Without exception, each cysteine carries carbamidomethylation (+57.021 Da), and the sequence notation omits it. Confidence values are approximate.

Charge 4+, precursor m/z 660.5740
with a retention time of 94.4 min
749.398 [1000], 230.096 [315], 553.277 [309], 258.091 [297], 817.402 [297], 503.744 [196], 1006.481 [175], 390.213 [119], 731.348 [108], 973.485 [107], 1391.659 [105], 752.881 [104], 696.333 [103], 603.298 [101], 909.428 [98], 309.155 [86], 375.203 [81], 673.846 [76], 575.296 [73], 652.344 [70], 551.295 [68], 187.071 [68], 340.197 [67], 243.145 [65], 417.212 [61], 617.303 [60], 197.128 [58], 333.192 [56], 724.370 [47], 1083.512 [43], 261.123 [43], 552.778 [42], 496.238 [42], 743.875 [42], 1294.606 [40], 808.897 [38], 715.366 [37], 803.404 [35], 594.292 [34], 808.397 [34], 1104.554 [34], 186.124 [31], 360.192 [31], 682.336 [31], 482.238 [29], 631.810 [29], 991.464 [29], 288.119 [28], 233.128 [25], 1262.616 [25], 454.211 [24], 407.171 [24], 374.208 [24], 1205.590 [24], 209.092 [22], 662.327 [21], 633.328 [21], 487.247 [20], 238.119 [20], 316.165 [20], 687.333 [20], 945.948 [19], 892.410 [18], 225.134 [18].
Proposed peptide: GGKPPNPSTHPYLTGEPCPVYGWK
Probability: 99%
Share of listed intensity explained: 83%
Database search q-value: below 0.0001
From protein: Uncharacterized protein (LtaPh_3637500, A0A640KV49)
Precursor neutral mass: 2638.267 Da
Interpreted peaks:
186.124	internal GK
187.071	internal GE
197.128	internal PV
225.134	b(3)-H2O+
230.096	internal PC-CO
233.128	internal PY-CO
243.145	b(3)+
258.091	internal PC
261.123	internal PY
288.119	internal TGE
309.155	internal PPN
316.165	y(2)-NH3+
333.192	y(2)+
340.197	b(4)+
360.192	internal PVY
374.208	internal PYL
375.203	y(6)++
390.213	y(3)+
407.171	internal YGW
417.212	internal PVYG
454.211	internal PCPV
487.247	b(10)++
503.744	y(8)++
551.295	b(6)+
553.277	y(4)+
594.292	internal PPNPST
617.303	b(12)++
652.344	y(5)+
673.846	b(13)++
696.333	b(20)+++
715.366	b(14)-H2O++
724.370	b(14)++
743.875	b(15)-H2O++
749.398	y(6)+
752.881	b(15)++
808.397	b(16)-H2O++
808.897	b(16)-H2O++ isotope
817.402	b(16)++
892.410	y(7)-NH3+
909.428	y(7)+
945.948	b(18)++
973.485	b(10)+
1006.481	y(8)+

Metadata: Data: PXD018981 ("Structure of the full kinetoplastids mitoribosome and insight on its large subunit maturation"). The study's record names Leishmania tarentolae and Trypanosoma cruzi cruzi. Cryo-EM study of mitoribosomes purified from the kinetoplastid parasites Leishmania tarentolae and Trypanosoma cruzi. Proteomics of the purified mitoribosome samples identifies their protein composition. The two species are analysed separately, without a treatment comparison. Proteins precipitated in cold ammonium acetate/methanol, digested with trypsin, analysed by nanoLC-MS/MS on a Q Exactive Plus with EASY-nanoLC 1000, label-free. Proteins were cut into peptides with trypsin. Which fragmentation method? HCD.